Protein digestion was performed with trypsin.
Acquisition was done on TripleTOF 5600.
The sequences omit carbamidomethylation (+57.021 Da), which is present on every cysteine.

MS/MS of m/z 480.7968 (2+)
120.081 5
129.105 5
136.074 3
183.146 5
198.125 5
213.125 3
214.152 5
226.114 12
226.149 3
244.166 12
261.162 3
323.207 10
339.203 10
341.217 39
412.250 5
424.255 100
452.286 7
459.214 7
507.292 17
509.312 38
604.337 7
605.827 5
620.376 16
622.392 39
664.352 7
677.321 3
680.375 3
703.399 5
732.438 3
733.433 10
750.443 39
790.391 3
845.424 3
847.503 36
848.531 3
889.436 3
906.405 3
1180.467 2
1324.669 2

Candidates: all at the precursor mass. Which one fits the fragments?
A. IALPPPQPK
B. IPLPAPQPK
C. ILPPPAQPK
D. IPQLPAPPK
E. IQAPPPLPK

D, IPQLPAPPK. b and y ions that find a matching peak: 3 for A, 4 for B, 3 for C, 10 for D and 5 for E.

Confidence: almost certain
Peak annotations: 183.146 -> a2, 244.166 -> y2, 323.207 -> y3-H2O, 339.203 -> b3, 341.217 -> y3, 424.255 -> y8²⁺, 452.286 -> b4, 507.292 -> int(PQLPA), 509.312 -> y5, 620.376 -> b6, 622.392 -> y6, 750.443 -> y7, 847.503 -> y8